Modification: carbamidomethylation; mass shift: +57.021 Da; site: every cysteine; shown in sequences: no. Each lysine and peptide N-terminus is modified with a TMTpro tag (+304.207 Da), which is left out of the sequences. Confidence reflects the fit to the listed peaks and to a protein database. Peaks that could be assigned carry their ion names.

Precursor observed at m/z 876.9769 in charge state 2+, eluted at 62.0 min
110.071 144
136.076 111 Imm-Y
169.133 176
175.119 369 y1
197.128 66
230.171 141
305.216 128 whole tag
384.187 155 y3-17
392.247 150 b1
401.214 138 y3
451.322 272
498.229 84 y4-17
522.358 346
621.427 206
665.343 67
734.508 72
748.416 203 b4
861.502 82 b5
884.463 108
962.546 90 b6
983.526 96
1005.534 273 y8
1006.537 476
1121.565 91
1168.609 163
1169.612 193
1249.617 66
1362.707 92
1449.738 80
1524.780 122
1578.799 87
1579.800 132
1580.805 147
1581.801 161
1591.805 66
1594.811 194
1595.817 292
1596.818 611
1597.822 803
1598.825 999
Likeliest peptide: SLQDLTLYNPER [99%]
Mods: only the fixed ones; Precursor error: +0.8 ppm; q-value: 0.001; Species: Homo sapiens

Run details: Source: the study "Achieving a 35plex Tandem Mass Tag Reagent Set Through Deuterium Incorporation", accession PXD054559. Source organism: Homo sapiens. Experimental condition: material: cells. The peptides come from proteins digested with trypsin. Fragmentation was carried out by HCD.